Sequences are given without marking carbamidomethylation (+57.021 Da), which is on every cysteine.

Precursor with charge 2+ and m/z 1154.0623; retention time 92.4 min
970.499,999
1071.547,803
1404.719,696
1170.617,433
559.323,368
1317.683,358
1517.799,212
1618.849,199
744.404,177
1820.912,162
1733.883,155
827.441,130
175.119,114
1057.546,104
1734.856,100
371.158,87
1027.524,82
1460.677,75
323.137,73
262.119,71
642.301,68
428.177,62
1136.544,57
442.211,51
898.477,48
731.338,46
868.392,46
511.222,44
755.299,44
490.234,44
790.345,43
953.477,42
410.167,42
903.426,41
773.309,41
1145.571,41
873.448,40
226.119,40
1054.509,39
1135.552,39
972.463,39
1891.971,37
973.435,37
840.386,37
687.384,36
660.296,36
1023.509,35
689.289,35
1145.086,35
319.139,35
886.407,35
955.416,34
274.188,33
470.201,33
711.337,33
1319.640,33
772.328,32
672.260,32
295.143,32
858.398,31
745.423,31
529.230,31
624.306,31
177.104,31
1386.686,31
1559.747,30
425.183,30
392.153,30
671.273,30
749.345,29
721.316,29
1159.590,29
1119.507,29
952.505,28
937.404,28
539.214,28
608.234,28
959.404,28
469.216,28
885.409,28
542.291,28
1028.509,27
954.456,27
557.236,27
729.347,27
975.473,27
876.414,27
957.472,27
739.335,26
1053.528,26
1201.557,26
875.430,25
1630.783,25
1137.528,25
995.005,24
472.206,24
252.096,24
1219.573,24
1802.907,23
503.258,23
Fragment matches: 175.12: y1 +R, 274.19: y2 +V, 559.32: y5 +PST, 687.38: y6 +Q, 744.40: y7 +G, 873.45: y8 +E, 970.50: y9 +P, 1071.55: y10 +T, 1170.62: y11 +V, 1317.68: y12 +F, 1404.72: y13 +S, 1517.80: y14 +L, 1618.85: y15 +T, 1733.88: y16 +D, 1820.91: y17 +S, 995.01: y19++ +PA, 1023.51: y20++ +G, 262.12: b2 +FN, 319.14: b3 +G, 689.29: b7, 790.35: b8 +T, 903.43: b9 +L, 1137.53: b11 +SF, 542.29: y5-NH3, 953.48: y9-NH3, 1053.53: y10-H2O, 1054.51: y10-NH3, 1802.91: y17-H2O, 469.22: b5-H2O, 470.20: b5-NH3, 557.24: b6-NH3, 671.27: b7-H2O, 672.26: b7-NH3, 772.33: b8-H2O, 773.31: b8-NH3, 885.41: b9-H2O, 886.41: b9-NH3, 973.44: b10-NH3, 1119.51: b11-H2O, 1219.57: b12-NH3, 1319.64: b13-H2O, 875.43: a9, 1145.57: prec-NH3++, 226.12: internal-QP, 371.16: internal-PASD, 472.21: internal-PASDT
Likeliest peptide: FNGPASDTLSFVTPEGQPSTVR 0.90
PTMs: none
Chemical formula: C101H155N27O35
Mass error: -3.4 ppm
Cleavages seen: 17 of 21
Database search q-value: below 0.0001
Order taken from the database: F1-N2, P4-A5, P18-T20

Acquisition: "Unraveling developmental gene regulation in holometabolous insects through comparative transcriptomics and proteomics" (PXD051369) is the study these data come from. Sample source (organism): Bombyx mori. Conditions of this sample: material: whole animal; time: pupa, day 3 post-pupation; stage: pupa. Cleavage enzyme: trypsin. For these measurements the instrument was Orbitrap Exploris 480 and fragmentation was done by HCD.